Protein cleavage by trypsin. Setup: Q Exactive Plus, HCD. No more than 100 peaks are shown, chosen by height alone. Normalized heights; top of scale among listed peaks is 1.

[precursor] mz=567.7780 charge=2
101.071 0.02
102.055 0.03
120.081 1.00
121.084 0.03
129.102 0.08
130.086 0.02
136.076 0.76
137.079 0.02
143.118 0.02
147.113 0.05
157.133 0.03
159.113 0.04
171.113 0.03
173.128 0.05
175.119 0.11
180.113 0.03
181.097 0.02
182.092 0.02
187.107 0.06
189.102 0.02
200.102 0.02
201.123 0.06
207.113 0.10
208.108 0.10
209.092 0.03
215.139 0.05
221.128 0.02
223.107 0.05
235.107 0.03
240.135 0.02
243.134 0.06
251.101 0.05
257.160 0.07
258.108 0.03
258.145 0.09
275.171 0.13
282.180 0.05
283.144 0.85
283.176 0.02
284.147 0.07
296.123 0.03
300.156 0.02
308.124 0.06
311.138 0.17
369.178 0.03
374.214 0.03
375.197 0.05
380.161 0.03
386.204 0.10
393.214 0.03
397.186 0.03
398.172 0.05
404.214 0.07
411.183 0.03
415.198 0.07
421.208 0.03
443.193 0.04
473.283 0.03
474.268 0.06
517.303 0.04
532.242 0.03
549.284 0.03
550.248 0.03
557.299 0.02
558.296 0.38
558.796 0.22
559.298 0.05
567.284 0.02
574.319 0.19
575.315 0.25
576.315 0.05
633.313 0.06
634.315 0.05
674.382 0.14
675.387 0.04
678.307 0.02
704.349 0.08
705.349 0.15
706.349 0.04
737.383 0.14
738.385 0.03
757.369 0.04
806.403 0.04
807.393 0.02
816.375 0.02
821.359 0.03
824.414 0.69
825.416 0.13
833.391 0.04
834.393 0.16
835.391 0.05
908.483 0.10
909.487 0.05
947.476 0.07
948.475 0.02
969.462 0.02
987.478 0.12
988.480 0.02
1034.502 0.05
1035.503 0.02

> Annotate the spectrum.
147.113 y1, 275.171 y2, 404.214 y3, 517.303 y4, 574.319 y5, 737.383 y6, 824.414 y7, 987.478 y8, 311.138 b2, 398.172 b3, 129.102 y1-H2O, 130.086 y1-NH3, 257.160 y2-H2O, 258.145 y2-NH3, 386.204 y3-H2O, 806.403 y7-H2O, 807.393 y7-NH3, 969.462 y8-H2O, 380.161 b3-H2O, 283.144 a2, 143.118 GL-CO internal, 171.113 GL internal, 215.139 LE-CO internal, 223.107 YS-CO internal, 243.134 LE internal, 251.101 YS internal, 258.108 EQ internal, 300.156 GLE internal, 308.124 SYG internal, 421.208 SYGL internal, 101.071 imm. Q, 102.055 imm. E, 120.081 imm. F, 136.076 imm. Y, 121.084 imm. F iso1, 137.079 imm. Y iso1, 284.147 a2 iso1, 738.385 y6 iso1, 825.416 y7 iso1, 988.480 y8 iso1

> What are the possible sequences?
1. FYSYGLEQK	99%
Another precursor seems to contribute: VSLEAC[Carbamidomethyl]VQAR (2+), giving 175.119 y1, 187.107 b2, 374.214 y3, 473.283 y4, 633.313 y5, 704.349 y6, 833.391 y7